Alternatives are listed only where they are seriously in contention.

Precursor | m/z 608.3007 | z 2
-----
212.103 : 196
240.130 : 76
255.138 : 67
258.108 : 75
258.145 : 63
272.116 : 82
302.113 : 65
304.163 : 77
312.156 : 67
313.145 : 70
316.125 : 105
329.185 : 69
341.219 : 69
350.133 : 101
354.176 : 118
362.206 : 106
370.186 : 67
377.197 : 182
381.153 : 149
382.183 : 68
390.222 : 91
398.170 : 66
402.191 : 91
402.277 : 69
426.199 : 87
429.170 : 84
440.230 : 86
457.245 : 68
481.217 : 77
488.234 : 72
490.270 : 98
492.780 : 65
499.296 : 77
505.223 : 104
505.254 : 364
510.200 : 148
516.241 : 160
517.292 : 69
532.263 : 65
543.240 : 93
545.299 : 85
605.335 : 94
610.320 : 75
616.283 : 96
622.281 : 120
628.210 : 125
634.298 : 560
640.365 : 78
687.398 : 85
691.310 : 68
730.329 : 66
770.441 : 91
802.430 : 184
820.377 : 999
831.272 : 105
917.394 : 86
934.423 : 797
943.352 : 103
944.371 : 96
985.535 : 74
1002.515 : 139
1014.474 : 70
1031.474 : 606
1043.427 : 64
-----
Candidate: AIPNWEQAMR - secure, 99%
Formula: C53H82N16O15S
Error: +0.2 ppm
Cleavages seen: 6 of 9
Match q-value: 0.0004
Cleavage: one end was not made by the enzyme
Stretches of unproven order: A1-I2, A8-R10
Matched peaks: internal PN = 212.103 | internal EQ = 258.108 | y(3) = 377.197 | y(4)-NH3 = 488.234 | y(4) = 505.254 | y(8)++ = 516.241 | y(5)-H2O = 616.283 | y(5) = 634.298 | y(6) = 820.377 | y(7)-NH3 = 917.394 | y(7) = 934.423 | y(8) = 1031.474

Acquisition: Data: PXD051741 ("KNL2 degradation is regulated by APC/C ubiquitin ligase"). The biological material was derived from Arabidopsis thaliana. The sample: extract: IgG bead affinity purification, in-gel tryptic digest. Enzyme: trypsin. Instrument of acquisition: maXis.